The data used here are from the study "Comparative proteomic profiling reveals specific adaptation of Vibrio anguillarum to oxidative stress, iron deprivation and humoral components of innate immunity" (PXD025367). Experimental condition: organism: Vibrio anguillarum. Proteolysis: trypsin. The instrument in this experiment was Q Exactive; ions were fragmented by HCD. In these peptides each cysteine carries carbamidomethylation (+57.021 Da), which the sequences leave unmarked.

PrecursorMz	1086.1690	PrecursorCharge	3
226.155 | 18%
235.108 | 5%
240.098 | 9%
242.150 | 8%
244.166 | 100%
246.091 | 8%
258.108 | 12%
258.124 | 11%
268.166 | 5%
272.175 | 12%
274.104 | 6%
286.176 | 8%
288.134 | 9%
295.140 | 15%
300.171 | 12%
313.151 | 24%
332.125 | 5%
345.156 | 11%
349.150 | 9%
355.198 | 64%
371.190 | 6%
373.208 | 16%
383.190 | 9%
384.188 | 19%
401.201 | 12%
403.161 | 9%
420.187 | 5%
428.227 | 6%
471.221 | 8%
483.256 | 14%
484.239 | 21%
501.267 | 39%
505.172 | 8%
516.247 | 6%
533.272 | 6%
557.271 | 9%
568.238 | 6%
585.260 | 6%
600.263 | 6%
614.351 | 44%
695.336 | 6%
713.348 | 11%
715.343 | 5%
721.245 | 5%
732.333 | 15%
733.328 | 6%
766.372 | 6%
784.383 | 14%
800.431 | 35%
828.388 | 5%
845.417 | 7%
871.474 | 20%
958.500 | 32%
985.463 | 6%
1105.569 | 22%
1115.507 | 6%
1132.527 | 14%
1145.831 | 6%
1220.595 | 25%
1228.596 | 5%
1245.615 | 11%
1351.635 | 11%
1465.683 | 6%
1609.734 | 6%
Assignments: 226.155 is y2-H2O, 235.108 is int. FS, 240.098 is int. QE-H2O, 242.150 is int. IQ, 244.166 is y2, 246.091 is int. NM, 258.108 is int. QE, 258.124 is int. AW, 268.166 is b3-H2O, 272.175 is int. LW-CO, 274.104 is int. TDG, 286.176 is b3, 288.134 is int. WT, 295.140 is int. PSQ-H2O, 300.171 is int. LW, 313.151 is int. PSQ, 345.156 is int. SAW, 349.150 is int. SNF, 355.198 is y3-H2O, 371.190 is int. IQE, 373.208 is y3, 383.190 is b4-H2O, 384.188 is int. PSQA, 401.201 is b4, 403.161 is int. WTD, 420.187 is int. ASNF, 428.227 is int. WIQ, 471.221 is int. PSQAS, 483.256 is y4-H2O, 484.239 is y4-NH3, 501.267 is y4, 516.247 is int. LWTD, 557.271 is int. WIQE, 585.260 is int. PSQASN, 614.351 is y5, 695.336 is b7-H2O, 713.348 is b7, 766.372 is b8-H2O, 784.383 is b8, 800.431 is y6, 871.474 is y7, 958.500 is y8, 985.463 is b10, 1105.569 is y9, 1115.507 is b11-NH3, 1132.527 is b11, 1220.595 is y10, 1228.596 is b12-NH3, 1245.615 is b12, 1351.635 is y11, 1465.683 is y12, 1609.734 is y14
Interpretation: ALTDPSQASNFLWTDGSNMDFSAWIQEPK (high, 99%)
Mods: none
Error: +1.0 ppm
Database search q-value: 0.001
Measured neutral mass: 3255.485 Da
Termini: one end was not made by the enzyme